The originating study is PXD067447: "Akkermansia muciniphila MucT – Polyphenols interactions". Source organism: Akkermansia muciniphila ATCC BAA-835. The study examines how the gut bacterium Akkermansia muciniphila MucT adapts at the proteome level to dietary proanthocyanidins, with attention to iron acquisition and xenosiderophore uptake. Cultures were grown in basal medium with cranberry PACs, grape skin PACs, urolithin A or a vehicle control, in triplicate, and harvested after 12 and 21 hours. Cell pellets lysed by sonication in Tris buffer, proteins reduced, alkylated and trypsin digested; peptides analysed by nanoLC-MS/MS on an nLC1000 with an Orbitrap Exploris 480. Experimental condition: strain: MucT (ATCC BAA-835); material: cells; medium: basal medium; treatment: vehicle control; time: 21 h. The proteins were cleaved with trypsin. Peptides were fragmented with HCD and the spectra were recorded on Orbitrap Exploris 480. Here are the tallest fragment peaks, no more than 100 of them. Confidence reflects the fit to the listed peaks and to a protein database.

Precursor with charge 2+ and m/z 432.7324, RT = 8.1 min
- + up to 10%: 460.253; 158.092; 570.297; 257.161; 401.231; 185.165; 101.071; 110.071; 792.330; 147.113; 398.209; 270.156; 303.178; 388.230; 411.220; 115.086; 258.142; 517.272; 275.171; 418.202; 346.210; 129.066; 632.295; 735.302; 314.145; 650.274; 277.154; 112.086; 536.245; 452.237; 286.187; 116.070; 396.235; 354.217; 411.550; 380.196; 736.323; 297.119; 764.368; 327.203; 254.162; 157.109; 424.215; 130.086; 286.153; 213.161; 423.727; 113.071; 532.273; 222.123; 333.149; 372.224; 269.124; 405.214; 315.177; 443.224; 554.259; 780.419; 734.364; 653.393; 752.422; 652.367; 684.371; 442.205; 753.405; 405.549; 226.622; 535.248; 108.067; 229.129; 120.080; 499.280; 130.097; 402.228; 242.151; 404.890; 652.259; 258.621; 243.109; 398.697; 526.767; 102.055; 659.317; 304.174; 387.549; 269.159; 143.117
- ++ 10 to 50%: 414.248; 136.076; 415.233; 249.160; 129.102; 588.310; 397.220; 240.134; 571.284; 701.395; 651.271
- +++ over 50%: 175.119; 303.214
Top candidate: YLQNAQK (firm, 99%)
PTMs: none; Mass error: +0.2 ppm; Matched intensity: 29%; Cleavages seen: 6 of 6; Taxon: Akkermansia muciniphila; Precursor neutral mass: 863.450 Da
Peak annotations: 136.08 Y immonium | 249.16 a2 | 129.10 y1-H2O | 588.31 y5 | 571.28 y5-NH3 | 701.40 y6 | 460.25 y4 | 257.16 y2-H2O | 101.07 Q immonium | 147.11 y1 | 258.14 y2-NH3 | 275.17 y2 | 346.21 y3 | 314.15 internal QNA | 277.15 b2 | 424.22 precursor-NH3++ | 130.09 y1-NH3 | 423.73 precursor-H2O++ | 405.21 b3 | 443.22 y4-NH3 | 684.37 y6-NH3 | 442.21 internal QNAQ